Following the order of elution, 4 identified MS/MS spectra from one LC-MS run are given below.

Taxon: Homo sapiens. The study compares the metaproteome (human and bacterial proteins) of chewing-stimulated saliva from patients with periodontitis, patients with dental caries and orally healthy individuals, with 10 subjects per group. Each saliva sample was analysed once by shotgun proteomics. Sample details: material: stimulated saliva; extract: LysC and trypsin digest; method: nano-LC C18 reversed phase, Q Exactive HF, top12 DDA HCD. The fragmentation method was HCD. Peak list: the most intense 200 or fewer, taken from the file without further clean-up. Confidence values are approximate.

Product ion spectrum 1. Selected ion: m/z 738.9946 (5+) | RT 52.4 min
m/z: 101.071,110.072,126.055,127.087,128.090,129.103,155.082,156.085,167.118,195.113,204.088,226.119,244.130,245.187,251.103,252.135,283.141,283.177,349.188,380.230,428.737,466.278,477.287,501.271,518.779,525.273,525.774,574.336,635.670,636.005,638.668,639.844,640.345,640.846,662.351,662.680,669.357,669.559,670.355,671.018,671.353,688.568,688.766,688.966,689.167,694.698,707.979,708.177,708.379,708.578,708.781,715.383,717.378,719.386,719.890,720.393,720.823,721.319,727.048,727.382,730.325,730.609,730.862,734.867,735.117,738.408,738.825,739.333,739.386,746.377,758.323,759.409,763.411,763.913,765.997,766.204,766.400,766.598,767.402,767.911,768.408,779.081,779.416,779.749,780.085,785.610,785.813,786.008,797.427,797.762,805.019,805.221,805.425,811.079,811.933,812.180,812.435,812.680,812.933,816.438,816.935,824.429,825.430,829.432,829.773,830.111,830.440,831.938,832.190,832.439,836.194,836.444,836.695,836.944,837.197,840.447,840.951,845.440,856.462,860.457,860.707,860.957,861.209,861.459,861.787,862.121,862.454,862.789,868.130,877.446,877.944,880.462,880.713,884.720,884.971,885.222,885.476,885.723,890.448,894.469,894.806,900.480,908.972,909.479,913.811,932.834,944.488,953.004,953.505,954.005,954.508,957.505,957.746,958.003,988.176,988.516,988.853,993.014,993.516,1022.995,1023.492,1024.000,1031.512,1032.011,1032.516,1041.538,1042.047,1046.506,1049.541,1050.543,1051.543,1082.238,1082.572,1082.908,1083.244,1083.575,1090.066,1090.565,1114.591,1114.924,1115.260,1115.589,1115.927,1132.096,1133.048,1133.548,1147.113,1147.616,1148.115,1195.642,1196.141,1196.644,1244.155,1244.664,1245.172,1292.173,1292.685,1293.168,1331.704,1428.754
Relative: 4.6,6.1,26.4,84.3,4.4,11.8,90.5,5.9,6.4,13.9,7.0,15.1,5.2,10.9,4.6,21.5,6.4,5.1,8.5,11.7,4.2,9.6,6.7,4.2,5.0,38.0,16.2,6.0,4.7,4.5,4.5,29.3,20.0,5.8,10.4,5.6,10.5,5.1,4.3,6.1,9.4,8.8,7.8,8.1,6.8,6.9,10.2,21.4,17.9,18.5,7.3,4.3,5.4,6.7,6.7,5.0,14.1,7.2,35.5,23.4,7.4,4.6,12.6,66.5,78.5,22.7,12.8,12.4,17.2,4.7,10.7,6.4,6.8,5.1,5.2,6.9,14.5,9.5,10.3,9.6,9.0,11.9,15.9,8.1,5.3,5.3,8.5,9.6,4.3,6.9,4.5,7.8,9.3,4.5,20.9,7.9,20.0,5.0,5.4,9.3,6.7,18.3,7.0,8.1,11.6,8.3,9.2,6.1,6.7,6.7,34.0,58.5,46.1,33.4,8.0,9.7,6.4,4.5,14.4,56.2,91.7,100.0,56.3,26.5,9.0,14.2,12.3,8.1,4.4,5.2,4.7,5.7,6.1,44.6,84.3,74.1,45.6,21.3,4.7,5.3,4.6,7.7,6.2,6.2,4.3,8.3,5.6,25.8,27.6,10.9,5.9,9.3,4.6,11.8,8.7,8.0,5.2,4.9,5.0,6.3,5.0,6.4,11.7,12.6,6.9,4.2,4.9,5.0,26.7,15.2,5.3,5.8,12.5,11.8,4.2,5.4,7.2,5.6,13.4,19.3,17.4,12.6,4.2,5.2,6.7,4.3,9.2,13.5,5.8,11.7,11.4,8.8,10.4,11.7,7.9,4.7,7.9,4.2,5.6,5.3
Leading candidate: GPPPPPGKPQGPPPQGGNKPQGPPPPGKPQGPPPQGGSK at M+1 - probable
Formula: C166H257N49O47
Backbone bonds with an ion: 16 of 38
Organism: Homo sapiens
Peaks accounted for: y_9 = 824.429 | y_11 +PQ = 1049.541 | y_11²⁺ = 525.273 | y_14 +PGK = 1331.704 | y_15 +P = 1428.754 | y_16²⁺ +P = 763.411 | y_17²⁺ +P = 811.933 | y_18²⁺ +G = 840.447 | y_20²⁺ +PQ = 953.004 | y_20³⁺ = 635.670 | y_27²⁺ = 1292.173 | y_31³⁺ = 988.176 | y_34³⁺ +PGK = 1082.238 | y_35³⁺ +P = 1114.591 | y_36⁵⁺ +P = 688.568 | y_37⁵⁺ +P = 707.979 | b_2 +GP = 155.082 | b_3 +P = 252.135 | b_4 +P = 349.188 | b_15²⁺ = 715.383 | b_18²⁺ +GGN = 829.432 | b_21³⁺ +KPQ = 671.018 | y_1-H2O = 129.103 | y_18-NH3²⁺ = 831.938 | y_20-NH3²⁺ = 944.488 | b_19-NH3²⁺ = 884.971 | a_2 = 127.087 | PQG internal = 283.141 | PGK internal = 283.177 | PPGK internal = 380.230 | PPPGK internal = 477.287 | PPPPGK internal = 574.336 | immonium Q = 101.071 | a_2 M+1 = 128.090 | b_2 M+1 = 156.085 | y_11²⁺ M+1 = 525.774 | y_20³⁺ M+1 = 636.005 | b_21³⁺ M+1 = 671.353 | y_36⁵⁺ M+1 = 688.766 | y_36⁵⁺ M+2 = 688.966 | y_36⁵⁺ M+3 = 689.167 | y_37⁵⁺ M+1 = 708.177 | y_37⁵⁺ M+2 = 708.379 | y_37⁵⁺ M+3 = 708.578 | y_16²⁺ M+1 = 763.913 | y_17²⁺ M+1 = 812.435 | y_17²⁺ M+2 = 812.933 | y_9 M+1 = 825.430 | y_18-NH3²⁺ M+1 = 832.439 | y_18²⁺ M+1 = 840.951 | b_19-NH3²⁺ M+1 = 885.476 | y_20²⁺ M+1 = 953.505 | y_20²⁺ M+2 = 954.005 | y_20²⁺ M+3 = 954.508 | y_31³⁺ M+1 = 988.516 | y_31³⁺ M+2 = 988.853 | y_11 M+1 = 1050.543 | y_11 M+2 = 1051.543 | y_34³⁺ M+1 = 1082.572 | y_34³⁺ M+2 = 1082.908 | y_34³⁺ M+3 = 1083.244 | y_35³⁺ M+1 = 1114.924 | y_35³⁺ M+2 = 1115.260 | y_35³⁺ M+3 = 1115.589 | y_27²⁺ M+1 = 1292.685

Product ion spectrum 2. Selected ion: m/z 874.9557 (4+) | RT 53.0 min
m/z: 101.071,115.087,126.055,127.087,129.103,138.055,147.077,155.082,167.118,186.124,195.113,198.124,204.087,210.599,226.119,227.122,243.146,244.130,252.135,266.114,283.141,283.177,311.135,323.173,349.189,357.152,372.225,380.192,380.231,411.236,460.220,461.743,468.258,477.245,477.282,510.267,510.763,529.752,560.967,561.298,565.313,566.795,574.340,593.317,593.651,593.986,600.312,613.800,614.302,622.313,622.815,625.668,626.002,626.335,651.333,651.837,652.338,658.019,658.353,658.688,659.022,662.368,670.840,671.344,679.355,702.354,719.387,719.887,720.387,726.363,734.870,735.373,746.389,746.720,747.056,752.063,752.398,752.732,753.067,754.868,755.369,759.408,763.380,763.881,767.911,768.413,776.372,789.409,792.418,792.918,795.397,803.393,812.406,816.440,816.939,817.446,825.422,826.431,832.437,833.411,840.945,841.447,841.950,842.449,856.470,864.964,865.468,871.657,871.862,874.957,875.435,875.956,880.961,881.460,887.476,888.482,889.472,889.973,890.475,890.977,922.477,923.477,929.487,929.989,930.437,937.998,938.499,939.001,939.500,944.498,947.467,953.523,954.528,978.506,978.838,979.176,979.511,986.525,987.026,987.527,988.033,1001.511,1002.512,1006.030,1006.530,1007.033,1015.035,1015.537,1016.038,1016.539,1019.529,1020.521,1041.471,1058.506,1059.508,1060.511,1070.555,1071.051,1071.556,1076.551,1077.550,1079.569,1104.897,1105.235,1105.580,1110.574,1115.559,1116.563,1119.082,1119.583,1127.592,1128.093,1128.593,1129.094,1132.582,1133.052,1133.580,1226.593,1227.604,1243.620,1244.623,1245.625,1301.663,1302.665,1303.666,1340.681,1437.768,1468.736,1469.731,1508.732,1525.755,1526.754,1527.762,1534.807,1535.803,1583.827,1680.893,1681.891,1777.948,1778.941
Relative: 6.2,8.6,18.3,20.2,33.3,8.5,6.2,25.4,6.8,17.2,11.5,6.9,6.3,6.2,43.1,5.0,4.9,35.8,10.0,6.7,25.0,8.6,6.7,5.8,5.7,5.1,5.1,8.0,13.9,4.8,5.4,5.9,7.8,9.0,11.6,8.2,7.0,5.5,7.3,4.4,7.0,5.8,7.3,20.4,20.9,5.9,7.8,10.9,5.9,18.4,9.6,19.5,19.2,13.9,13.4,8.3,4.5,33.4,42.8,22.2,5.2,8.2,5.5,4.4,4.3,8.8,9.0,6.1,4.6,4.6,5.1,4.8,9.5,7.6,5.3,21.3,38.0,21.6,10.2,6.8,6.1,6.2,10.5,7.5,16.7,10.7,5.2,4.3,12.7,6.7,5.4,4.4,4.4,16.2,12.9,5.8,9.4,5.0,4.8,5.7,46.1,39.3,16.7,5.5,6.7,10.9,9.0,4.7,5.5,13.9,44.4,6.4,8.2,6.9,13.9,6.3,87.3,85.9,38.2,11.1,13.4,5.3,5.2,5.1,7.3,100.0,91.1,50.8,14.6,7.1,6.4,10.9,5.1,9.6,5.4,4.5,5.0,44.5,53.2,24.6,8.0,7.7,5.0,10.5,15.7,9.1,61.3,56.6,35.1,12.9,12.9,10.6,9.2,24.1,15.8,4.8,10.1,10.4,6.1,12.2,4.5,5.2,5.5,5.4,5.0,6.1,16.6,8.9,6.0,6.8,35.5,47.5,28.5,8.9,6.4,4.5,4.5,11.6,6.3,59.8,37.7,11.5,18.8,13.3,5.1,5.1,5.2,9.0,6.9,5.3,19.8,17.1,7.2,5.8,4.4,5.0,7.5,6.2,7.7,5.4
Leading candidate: GQPKNGGQPPPGQPKGPPPPPGQPQNGGQPPPGQPK - probable
Formula: C154H238N48O46
Backbone bonds with an ion: 9 of 35
Peaks accounted for: y_3 +QPK = 372.225 | y_11 = 1076.551 | y_13 +PQ = 1301.663 | y_13²⁺ = 651.333 | y_23²⁺ = 1127.592 | y_23³⁺ = 752.063 | b_3 +GQP = 283.141 | b_4 +K = 411.236 | b_12 = 1115.559 | b_13 +Q = 1243.620 | b_13²⁺ = 622.313 | b_14 +P = 1340.681 | b_14²⁺ = 670.840 | b_21²⁺ = 1006.030 | y_1-H2O = 129.103 | y_22-NH3²⁺ = 1070.555 | y_23-NH3²⁺ = 1119.082 | b_3-NH3 = 266.114 | b_13-NH3 = 1226.593 | b_13-NH3²⁺ = 613.800 | prec⁴⁺ = 874.957 | PPG internal = 252.135 | PKG internal = 283.177 | QPP internal = 323.173 | PPPG internal = 349.189 | NGGQ internal = 357.152 | GQPP internal = 380.192 | PKGP internal = 380.231 | QPKN internal = 468.258 | PPPGQ internal = 477.245 | PKGPP internal = 477.282 | PGQPKG internal = 565.313 | immonium Q = 101.071 | b_13-NH3²⁺ M+1 = 614.302 | b_13²⁺ M+1 = 622.815 | y_13²⁺ M+1 = 651.837 | y_13²⁺ M+2 = 652.338 | b_14²⁺ M+1 = 671.344 | y_23³⁺ M+1 = 752.398 | y_23³⁺ M+2 = 752.732 | y_23³⁺ M+3 = 753.067 | b_21²⁺ M+1 = 1006.530 | b_21²⁺ M+2 = 1007.033 | y_22-NH3²⁺ M+1 = 1071.051 | y_22-NH3²⁺ M+2 = 1071.556 | y_11 M+1 = 1077.550 | b_12 M+1 = 1116.563 | y_23-NH3²⁺ M+1 = 1119.583 | y_23²⁺ M+1 = 1128.093 | y_23²⁺ M+2 = 1128.593 | y_23²⁺ M+3 = 1129.094 | b_13-NH3 M+1 = 1227.604 | b_13 M+1 = 1244.623 | b_13 M+2 = 1245.625 | y_13 M+1 = 1302.665 | y_13 M+2 = 1303.666

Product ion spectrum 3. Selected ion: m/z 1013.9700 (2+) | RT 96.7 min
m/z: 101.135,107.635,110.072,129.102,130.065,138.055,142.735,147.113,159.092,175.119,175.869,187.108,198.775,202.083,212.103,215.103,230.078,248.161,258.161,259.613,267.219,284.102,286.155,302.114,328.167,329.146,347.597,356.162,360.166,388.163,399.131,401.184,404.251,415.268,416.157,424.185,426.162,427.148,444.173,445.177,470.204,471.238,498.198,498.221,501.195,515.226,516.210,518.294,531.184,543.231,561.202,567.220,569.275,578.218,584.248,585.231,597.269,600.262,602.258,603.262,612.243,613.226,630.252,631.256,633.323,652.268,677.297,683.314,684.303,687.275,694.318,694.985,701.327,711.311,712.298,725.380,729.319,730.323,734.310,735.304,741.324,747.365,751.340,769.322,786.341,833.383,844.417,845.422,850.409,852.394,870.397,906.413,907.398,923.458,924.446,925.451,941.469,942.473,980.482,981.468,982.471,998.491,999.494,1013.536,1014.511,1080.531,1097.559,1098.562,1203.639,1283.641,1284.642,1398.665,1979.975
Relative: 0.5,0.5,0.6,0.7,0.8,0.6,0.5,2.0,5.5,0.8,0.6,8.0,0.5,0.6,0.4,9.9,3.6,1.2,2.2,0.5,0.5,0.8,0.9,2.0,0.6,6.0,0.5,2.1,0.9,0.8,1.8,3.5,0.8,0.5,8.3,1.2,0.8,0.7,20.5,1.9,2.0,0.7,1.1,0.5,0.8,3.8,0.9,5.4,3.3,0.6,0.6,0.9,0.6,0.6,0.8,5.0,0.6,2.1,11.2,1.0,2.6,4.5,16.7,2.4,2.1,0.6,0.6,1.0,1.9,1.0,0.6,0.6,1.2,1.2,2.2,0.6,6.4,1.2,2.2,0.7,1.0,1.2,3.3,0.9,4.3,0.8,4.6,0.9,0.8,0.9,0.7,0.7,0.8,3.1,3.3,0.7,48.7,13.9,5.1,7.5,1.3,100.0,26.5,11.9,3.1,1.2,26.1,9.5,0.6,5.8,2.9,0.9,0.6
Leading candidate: N(+0.98)GKDVNDWVGPPNDNGVTK - probable
Formula: C86H131N25O32
Backbone bonds with an ion: 12 of 18
Peaks accounted for: y_1 +K = 147.113 | y_2 +T = 248.161 | y_4 +GV = 404.251 | y_5 +N = 518.294 | y_6 +D = 633.323 | y_7 +N = 747.365 | y_8 +P = 844.417 | y_9 +P = 941.469 | y_9²⁺ = 471.238 | y_10 +G = 998.491 | y_11 +V = 1097.559 | y_12 +W = 1283.641 | y_13 +D = 1398.665 | y_1-H2O = 129.102 | y_9-H2O = 923.458 | y_9-NH3 = 924.446 | y_10-H2O = 980.482 | y_10-NH3 = 981.468 | y_11-NH3 = 1080.531 | b_5-NH3 = 498.221 | DV-CO internal = 187.108 | ND-CO internal = 202.083 | PN internal = 212.103 | DV internal = 215.103 | ND internal = 230.078 | WV-CO internal = 258.161 | WV internal = 286.155 | DW internal = 302.114 | DVN internal = 329.146 | DWV internal = 401.184 | NDW internal = 416.157 | PPND internal = 424.185 | DVND internal = 444.173 | PNDNG internal = 498.198 | VNDW internal = 515.226 | immonium W = 159.092 | DVND internal M+1 = 445.177 | y_8 M+1 = 845.422 | y_9-NH3 M+1 = 925.451 | y_9 M+1 = 942.473 | y_10-NH3 M+1 = 982.471 | y_10 M+1 = 999.494 | y_11 M+1 = 1098.562 | y_12 M+1 = 1284.642

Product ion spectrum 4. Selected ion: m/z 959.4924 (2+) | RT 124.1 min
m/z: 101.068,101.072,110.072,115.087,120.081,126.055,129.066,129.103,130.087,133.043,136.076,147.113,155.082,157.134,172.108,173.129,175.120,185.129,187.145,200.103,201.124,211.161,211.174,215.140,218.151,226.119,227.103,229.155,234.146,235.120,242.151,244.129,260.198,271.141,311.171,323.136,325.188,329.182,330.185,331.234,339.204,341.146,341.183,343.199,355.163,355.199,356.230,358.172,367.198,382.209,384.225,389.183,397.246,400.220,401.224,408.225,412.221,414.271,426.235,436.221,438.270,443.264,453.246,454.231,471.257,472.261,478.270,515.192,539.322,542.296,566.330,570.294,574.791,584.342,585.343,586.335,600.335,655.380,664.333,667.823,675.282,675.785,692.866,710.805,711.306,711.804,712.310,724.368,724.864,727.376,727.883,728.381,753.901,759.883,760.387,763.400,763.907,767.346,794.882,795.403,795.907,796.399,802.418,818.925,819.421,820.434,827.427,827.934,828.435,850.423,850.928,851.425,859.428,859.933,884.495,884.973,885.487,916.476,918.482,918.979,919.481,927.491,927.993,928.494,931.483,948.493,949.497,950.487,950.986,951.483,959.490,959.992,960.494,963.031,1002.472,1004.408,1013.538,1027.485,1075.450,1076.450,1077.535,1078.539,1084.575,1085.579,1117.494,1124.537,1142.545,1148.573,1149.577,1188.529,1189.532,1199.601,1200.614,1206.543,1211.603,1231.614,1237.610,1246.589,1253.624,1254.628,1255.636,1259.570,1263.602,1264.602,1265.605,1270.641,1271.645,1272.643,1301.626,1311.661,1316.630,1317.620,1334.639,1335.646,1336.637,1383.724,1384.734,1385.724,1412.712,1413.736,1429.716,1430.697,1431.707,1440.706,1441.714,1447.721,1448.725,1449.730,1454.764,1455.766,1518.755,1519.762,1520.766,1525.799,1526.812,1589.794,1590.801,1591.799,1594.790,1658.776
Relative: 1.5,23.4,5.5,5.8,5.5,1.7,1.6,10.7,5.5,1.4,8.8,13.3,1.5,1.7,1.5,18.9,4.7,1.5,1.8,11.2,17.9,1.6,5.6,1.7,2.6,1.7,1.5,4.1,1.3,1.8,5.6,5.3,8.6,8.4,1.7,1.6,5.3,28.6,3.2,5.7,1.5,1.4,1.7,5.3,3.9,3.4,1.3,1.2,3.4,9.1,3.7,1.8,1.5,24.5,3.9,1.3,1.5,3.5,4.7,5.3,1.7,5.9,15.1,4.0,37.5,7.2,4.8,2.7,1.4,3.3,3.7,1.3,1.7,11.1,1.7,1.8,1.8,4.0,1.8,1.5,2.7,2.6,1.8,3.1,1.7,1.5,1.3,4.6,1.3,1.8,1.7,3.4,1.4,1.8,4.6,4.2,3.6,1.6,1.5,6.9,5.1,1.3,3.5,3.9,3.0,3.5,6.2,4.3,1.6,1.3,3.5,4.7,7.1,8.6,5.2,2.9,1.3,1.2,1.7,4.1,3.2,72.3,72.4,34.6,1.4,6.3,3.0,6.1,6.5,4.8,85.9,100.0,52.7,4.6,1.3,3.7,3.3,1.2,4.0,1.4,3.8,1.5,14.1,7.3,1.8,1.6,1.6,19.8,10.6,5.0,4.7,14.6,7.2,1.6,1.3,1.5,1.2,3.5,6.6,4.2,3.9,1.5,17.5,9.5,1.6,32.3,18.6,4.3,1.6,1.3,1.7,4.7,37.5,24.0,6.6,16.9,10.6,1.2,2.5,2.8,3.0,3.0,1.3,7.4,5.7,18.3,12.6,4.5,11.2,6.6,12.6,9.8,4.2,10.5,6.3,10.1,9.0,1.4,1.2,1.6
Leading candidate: SLQAAIADAEQRGEM(+15.99)ALK - secure
Formula: C79H136N24O29S
Backbone bonds with an ion: 16 of 17
Organism: Homo sapiens
Peaks accounted for: y_1 +K = 147.113 | y_2 +L = 260.198 | y_3 +A = 331.234 | y_4 +M(+15.99) = 478.270 | y_6 +GE = 664.333 | y_7 +R = 820.434 | y_8 +Q = 948.493 | y_9 +E = 1077.535 | y_10 +A = 1148.573 | y_10²⁺ = 574.791 | y_11 +D = 1263.602 | y_12 +A = 1334.639 | y_12²⁺ = 667.823 | y_13 +I = 1447.721 | y_13²⁺ = 724.368 | y_14 +A = 1518.755 | y_14²⁺ = 759.883 | y_15 +A = 1589.794 | y_15²⁺ = 795.403 | y_16²⁺ +Q = 859.428 | b_2 +SL = 201.124 | b_3 +Q = 329.182 | b_4 +A = 400.220 | b_5 +A = 471.257 | b_6 +I = 584.342 | b_7 +A = 655.380 | b_13 = 1311.661 | b_14 +E = 1440.706 | b_16 +M(+15.99)A = 1658.776 | y_1-H2O = 129.103 | y_1-NH3 = 130.087 | y_4-CH4SO = 414.271 | y_6-CH4SO = 600.335 | y_7-H2O = 802.418 | y_8-CH4SO = 884.495 | y_9-CH4SO = 1013.538 | y_10-CH4SO = 1084.575 | y_11-CH4SO = 1199.601 | y_12-CH4SO = 1270.641 | y_12-H2O = 1316.630 | y_12-NH3 = 1317.620 | y_13-CH4SO = 1383.724 | y_13-H2O = 1429.716 | y_13-NH3 = 1430.697 | y_14-CH4SO = 1454.764 | y_14-CH4SO²⁺ = 727.883 | y_15-CH4SO = 1525.799 | y_15-CH4SO²⁺ = 763.400 | y_16-CH4SO²⁺ = 827.427 | y_16-H2O²⁺ = 850.423 | b_3-H2O = 311.171 | b_4-H2O = 382.209 | b_5-H2O = 453.246 | b_5-NH3 = 454.231 | b_6-H2O = 566.330 | b_12-NH3 = 1237.610 | b_16-CH4SO = 1594.790 | a_2 = 173.129 | a_5 = 443.264 | a_14 = 1412.712 | prec-CH4SO²⁺ = 927.491 | prec-H2O²⁺ = 950.487 | prec²⁺ = 959.490 | AI-CO internal = 157.134 | QA-CO internal = 172.108 | AI internal = 185.129 | QA internal = 200.103 | LQ internal = 242.151 | QAA internal = 271.141 | LQAA internal = 384.225 | immonium Q = 101.072 | b_3 M+1 = 330.185 | b_4 M+1 = 401.224 | b_5 M+1 = 472.261 | b_6 M+1 = 585.343 | y_13²⁺ M+1 = 724.864 | y_15-CH4SO²⁺ M+1 = 763.907 | y_15²⁺ M+1 = 795.907 | y_16-CH4SO²⁺ M+1 = 827.934 | y_16-CH4SO²⁺ M+2 = 828.435 | y_16²⁺ M+1 = 859.933 | prec-CH4SO²⁺ M+1 = 927.993 | prec-CH4SO²⁺ M+2 = 928.494 | y_8 M+1 = 949.497 | prec-H2O²⁺ M+1 = 950.986 | prec-H2O²⁺ M+2 = 951.483 | prec²⁺ M+1 = 959.992 | prec²⁺ M+2 = 960.494 | y_9 M+1 = 1078.539 | y_10-CH4SO M+1 = 1085.579 | y_10 M+1 = 1149.577 | y_11-CH4SO M+1 = 1200.614 | y_11 M+1 = 1264.602 | y_11 M+2 = 1265.605 | y_12-CH4SO M+1 = 1271.645 | y_12-CH4SO M+2 = 1272.643 | y_12 M+1 = 1335.646 | y_13-CH4SO M+1 = 1384.734 | y_13-NH3 M+1 = 1431.707 | b_14 M+1 = 1441.714 | y_13 M+1 = 1448.725 | y_13 M+2 = 1449.730 | y_14-CH4SO M+1 = 1455.766 | y_14 M+1 = 1519.762 | y_14 M+2 = 1520.766 | y_15-CH4SO M+1 = 1526.812 | y_15 M+1 = 1590.801 | y_15 M+2 = 1591.799